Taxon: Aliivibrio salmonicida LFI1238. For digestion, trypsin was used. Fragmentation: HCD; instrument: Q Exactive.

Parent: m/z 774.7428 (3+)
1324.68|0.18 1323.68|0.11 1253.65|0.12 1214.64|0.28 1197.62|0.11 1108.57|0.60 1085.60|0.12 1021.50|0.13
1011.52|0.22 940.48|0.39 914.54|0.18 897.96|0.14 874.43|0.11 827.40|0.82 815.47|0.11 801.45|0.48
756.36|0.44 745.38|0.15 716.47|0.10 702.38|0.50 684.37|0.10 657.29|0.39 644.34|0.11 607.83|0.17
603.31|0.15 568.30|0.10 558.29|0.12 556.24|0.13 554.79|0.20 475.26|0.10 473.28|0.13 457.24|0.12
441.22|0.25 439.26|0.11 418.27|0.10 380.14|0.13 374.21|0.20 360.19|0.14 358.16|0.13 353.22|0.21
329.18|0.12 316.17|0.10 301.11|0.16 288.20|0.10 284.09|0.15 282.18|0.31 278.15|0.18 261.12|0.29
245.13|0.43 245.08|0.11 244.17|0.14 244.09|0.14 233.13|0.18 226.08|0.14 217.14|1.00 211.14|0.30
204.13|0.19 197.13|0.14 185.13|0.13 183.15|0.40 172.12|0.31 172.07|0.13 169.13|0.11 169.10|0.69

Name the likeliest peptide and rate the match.
VPYITQVLGNEPAIAVTDYMK (99%)

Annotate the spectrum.
mz,ion
278.15,y2 +MK
441.22,y3 +Y
556.24,y4 +D
657.29,y5 +T
756.36,y6 +V
827.40,y7 +A
940.48,y8 +I
1011.52,y9 +A
1108.57,y10 +P
554.79,y10++
197.13,b2 +VP
360.19,b3 +Y
473.28,b4 +I
702.38,b6 +TQ
801.45,b7 +V
914.54,b8 +L
1085.60,b10 +GN
1214.64,b11 +E
261.12,y2-NH3
684.37,b6-H2O
1197.62,b11-NH3
169.13,a2
169.10,internal-PA
172.07,internal-GN
185.13,internal-AI
226.08,internal-NE-H2O
244.09,internal-NE
282.18,internal-PAI
301.11,internal-GNE
329.18,internal-TQV
353.22,internal-PAIA
374.21,internal-PYI
380.14,internal-TDY
475.26,internal-PYIT
603.31,internal-PYITQ

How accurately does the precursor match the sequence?
The calculated m/z is 774.7398, so the error is +3.8 ppm.

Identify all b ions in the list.
b2, b3, b4, b6, b7, b8, b10 and b11.

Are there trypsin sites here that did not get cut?
No missed cleavages.